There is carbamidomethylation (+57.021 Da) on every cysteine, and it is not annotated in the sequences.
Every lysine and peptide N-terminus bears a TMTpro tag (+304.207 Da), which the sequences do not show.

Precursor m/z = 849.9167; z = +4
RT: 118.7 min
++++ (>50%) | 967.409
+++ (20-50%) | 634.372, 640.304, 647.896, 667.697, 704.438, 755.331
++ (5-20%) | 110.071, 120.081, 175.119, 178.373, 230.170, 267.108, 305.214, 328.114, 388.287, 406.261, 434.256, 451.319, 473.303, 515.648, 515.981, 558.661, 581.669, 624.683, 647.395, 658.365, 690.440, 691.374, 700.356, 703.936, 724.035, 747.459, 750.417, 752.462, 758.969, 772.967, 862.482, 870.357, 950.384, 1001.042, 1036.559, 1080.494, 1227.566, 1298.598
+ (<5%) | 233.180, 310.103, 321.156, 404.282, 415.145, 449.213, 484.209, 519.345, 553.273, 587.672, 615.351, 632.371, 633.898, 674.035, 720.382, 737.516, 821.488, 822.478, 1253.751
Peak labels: [(175.119, "y1+ +R"), (553.273, "y4+ +SQY"), (640.304, "y5+ +S"), (755.331, "y6+ +D"), (870.357, "y7+ +D"), (967.409, "y8+ +P"), (484.209, "y8++"), (1080.494, "y9+ +I"), (1227.566, "y10+ +F"), (1298.598, "y11+ +A"), (406.261, "b1+ +T"), (519.345, "b2+ +L"), (634.372, "b3+ +D"), (747.459, "b4+ +I"), (862.482, "b5+ +D"), (647.896, "b6++ +K"), (704.438, "b7++ +L"), (772.967, "b8++ +H"), (515.648, "b8+++"), (558.661, "b9+++ +E"), (700.356, "b12+++ +S(ph)EE"), (724.035, "b13+++ +A"), (321.156, "y2-NH3+"), (449.213, "y3-NH3+"), (950.384, "y8-NH3+"), (1001.042, "b12-H3PO4++"), (1036.559, "b13-H3PO4++"), (267.108, "int(HE)"), (328.114, "int(PDD)"), (415.145, "int(PDDS)"), (110.071, "H immonium"), (120.081, "F immonium"), (305.214, "intact tag"), (515.981, "b8+++ isotope")]
Proposed peptide: TLDIDKLHES(ph)EEAFIPDDSSQYR (99%)
Modifications: phosphorylation on S10
Formula: C133[13C]14H229N32[15N]4O53P
Calculated monoisotopic mass: 3395.6419 Da
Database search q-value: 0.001
From protein: Small membrane A-kinase anchor protein (Q9CPS8)
Position in protein: 15-37
Taxon: Mus musculus
Observed mass: 3395.638 Da
Termini: one end was not made by the enzyme
Order not fixed by the main ion series: S10-E12, S20-Y22

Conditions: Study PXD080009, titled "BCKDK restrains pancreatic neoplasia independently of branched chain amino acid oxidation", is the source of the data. The sample was sourced from Mus musculus. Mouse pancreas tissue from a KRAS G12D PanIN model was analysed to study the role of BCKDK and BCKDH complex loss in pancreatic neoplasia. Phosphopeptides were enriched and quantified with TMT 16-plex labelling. Pancreas ground under liquid nitrogen, lysed with SDC, S-trap tryptic digestion, TMTpro 16-plex labelling, Fe-NTA phosphopeptide enrichment, nanoLC Orbitrap Fusion Lumos with FAIMS, DDA hrMS2. Sample details: material: pancreas tissue; extract: phosphopeptide enrichment (Fe-NTA). The protease used was trypsin. Instrument: Orbitrap Fusion Lumos (fragmentation by HCD).